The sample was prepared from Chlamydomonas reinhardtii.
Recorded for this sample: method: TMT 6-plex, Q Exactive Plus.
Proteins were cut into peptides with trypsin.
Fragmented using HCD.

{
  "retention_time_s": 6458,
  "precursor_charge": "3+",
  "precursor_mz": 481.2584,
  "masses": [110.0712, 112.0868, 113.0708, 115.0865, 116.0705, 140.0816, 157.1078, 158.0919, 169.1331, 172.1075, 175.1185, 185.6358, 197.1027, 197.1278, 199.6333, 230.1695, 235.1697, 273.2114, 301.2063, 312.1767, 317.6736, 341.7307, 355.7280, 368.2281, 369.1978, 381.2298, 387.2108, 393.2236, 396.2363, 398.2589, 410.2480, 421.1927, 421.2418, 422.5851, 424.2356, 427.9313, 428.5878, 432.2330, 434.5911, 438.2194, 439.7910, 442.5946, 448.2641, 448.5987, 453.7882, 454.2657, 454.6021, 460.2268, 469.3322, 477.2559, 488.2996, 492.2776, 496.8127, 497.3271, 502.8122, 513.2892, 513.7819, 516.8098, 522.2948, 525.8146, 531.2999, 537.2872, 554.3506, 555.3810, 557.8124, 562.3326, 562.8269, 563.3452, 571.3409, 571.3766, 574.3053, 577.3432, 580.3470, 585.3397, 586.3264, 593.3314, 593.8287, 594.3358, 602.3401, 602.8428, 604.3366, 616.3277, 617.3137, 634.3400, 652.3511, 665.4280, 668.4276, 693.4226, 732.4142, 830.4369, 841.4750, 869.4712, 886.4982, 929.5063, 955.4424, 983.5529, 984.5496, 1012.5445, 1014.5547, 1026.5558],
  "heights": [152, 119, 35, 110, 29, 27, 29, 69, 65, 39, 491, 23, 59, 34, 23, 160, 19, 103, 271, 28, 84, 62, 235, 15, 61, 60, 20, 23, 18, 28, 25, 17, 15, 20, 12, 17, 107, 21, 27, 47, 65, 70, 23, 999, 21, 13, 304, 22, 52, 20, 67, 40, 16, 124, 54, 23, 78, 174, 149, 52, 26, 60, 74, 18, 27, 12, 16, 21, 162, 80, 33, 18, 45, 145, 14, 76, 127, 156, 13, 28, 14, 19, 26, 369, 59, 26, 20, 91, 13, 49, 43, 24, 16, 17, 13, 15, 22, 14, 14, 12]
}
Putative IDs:
- [+229.1629]-APVGRPVS[+79.9663]GHR - secure, 99%
Mass error: -1.4 ppm
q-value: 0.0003
Protein: Uncharacterized protein (CHLRE_06g278194v5, A8J907)
Protein positions: 400-410
Taxon: Chlamydomonas reinhardtii
Peak assignments:
- prec-H3PO4+++, 448.5987
- y1, 175.1185
- b1, 301.2063
- b5++, 355.7280
- b9-H3PO4++, 516.8098
- tag ion, 230.1695
- Imm-H, 110.0712
- y10-H3PO4++, 522.2948
- b10-H3PO4++, 585.3397
- b3, 497.3271
- Imm-R-NH3, 112.0868
- a1, 273.2114
- b5-NH3, 693.4226
- y6-H3PO4++, 317.6736
- b4, 554.3506
- y1-NH3, 158.0919
- b8-H3PO4++, 488.2996
- int(PV-CO), 169.1331
- y3, 369.1978
- b8++, 537.2872
- a3, 469.3322
- y4-H3PO4, 438.2194
- int(PV), 197.1278
- y1-H2O, 157.1078
- y2, 312.1767
- b2, 398.2589
- int(PVGR), 410.2480
- b7++, 453.7882
- y8-H3PO4++, 424.2356